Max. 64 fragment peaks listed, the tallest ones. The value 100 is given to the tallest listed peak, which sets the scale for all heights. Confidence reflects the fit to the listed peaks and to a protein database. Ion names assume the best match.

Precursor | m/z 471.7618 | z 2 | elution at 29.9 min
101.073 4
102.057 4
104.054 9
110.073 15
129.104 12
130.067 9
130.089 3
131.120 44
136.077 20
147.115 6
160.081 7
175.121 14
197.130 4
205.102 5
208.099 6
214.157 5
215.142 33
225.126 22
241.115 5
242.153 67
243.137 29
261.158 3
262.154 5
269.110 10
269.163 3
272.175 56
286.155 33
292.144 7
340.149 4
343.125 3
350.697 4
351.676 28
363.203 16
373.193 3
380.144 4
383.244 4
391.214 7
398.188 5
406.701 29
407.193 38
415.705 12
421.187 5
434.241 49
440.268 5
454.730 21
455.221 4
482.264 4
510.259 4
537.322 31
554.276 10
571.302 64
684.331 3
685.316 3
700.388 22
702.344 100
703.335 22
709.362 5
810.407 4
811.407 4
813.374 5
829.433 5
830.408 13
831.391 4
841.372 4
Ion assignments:
immonium E: 102.057
immonium H: 110.073
y1-18: 129.104
y1-17: 130.089
immonium Y: 136.077
y1: 147.115
a2: 215.142
b2-18: 225.126
b2: 243.137
y5^2: 269.163
int(PGH): 292.144
y6^2: 350.697
y3: 383.244
int(PGHV): 391.214
y7-17^2: 406.701
y4: 440.268
y5: 537.322
y6: 700.388
y7: 829.433
Best match: LEYPGHVK
Chance of being right: 99%
Modified residues: none
Observed mass: 941.509 Da
Stretches of unproven order: H6-V7

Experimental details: The sample: material: bacterial cells; medium: meat simulation medium; time: exponential growth phase. Digestion enzyme: trypsin. Instrument: Q Exactive HF-X (fragmentation by HCD).